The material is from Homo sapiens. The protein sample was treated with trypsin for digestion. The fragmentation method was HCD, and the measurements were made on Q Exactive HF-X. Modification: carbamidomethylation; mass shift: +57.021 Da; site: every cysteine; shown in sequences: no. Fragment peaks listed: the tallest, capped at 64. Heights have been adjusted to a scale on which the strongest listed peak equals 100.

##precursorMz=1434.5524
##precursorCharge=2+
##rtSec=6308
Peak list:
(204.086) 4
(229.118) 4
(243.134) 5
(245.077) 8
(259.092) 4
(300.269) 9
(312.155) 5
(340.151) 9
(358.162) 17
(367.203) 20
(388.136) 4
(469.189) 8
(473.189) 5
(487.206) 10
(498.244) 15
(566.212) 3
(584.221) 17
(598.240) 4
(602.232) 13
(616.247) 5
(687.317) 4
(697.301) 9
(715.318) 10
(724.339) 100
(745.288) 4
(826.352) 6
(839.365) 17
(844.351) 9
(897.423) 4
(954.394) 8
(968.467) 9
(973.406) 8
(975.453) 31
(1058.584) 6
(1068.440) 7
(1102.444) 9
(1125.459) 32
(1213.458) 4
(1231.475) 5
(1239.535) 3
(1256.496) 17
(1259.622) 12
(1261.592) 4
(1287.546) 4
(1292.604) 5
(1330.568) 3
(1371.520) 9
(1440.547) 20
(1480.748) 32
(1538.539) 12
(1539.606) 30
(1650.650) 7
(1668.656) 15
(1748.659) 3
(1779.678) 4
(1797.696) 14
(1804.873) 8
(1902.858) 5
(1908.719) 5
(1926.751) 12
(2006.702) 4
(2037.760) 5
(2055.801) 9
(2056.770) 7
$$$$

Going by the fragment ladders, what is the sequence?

Given a precursor m/z of 1434.5524 and a charge of 2+, the neutral mass equals 2867.090 Da.

Here is the y series, read from the C-terminus and starting from water plus a proton (19.018):
y(n) 367.203: +348.185 = a gap that this step does not resolve
y(n) 498.244: +131.041 = M
y(n) 724.339: +226.095 = a gap that fits E + P (order open)
y(n) 839.365: +115.026 = D
y(n) 954.394: +115.029 = D
y(n) 1068.440: +114.046 = N
y(n) 1125.459: +57.019 = G
y(n) 1256.496: +131.037 = M
y(n) 1371.520: +115.024 = D
Last y -> MH+ (whole peptide): 1496.58 = a gap that this step does not resolve

b ions: N-terminus first, starting mass one proton (1.007):
b2 245.077: +244.070 = a gap that fits D + E, or M(+15.99) + P (order open)
b3 358.162: +113.085 = L/I
b4 487.206: +129.044 = E
b5 602.232: +115.026 = D
b6 715.318: +113.086 = L/I
b7 844.351: +129.033 = E
b8 973.406: +129.055 = E
b9 1102.444: +129.038 = E
b10 1231.475: +129.031 = E

Between the cleavages of b 1231.475 and y 1371.520, by the precursor mass: 266.11 = a gap that fits E + H (order open)

So far the sequence reads {244.070}LEDLEEEE{266.11}DMGNDD{226.095}M{348.185}, with masses in place of the unread parts. L is written for L/I.

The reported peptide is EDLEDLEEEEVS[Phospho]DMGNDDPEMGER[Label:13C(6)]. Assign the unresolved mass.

244.070 = ED (calculated 244.070)
266.11 = VS[Phospho] (calculated 266.067)
226.095 = PE (calculated 226.095)
348.185 = GER[Label:13C(6)] (calculated 348.185)
The whole peptide comes to 2867.062 Da, against 2867.090 measured.

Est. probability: 0.90
Peaks accounted for: internal DL = 229.118 | internal LE = 243.134 | b2+ = 245.077 | internal EE = 259.092 | b3-H2O+ = 340.151 | b3+ = 358.162 | y3+ = 367.203 | internal EEE = 388.136 | b4-H2O+ = 469.189 | internal DLED = 473.189 | b4+ = 487.206 | y4+ = 498.244 | b5-H2O+ = 584.221 | b5+ = 602.232 | a6+ = 687.317 | b6-H2O+ = 697.301 | b6+ = 715.318 | y6+ = 724.339 | b7-H2O+ = 826.352 | y7+ = 839.365 | b7+ = 844.351 | y8+ = 954.394 | b8+ = 973.406 | y9+ = 1068.440 | b9+ = 1102.444 | y10+ = 1125.459 | b10-H2O+ = 1213.458 | b10+ = 1231.475 | y11+ = 1256.496 | b11+ = 1330.568 | y12+ = 1371.520 | y13-H3PO4+ = 1440.547 | y13+ = 1538.539 | y14-H3PO4+ = 1539.606 | y15-H3PO4+ = 1668.656 | y16-H3PO4+ = 1797.696 | y17-H3PO4+ = 1926.751 | y17-H2O+ = 2006.702 | y18-H3PO4+ = 2055.801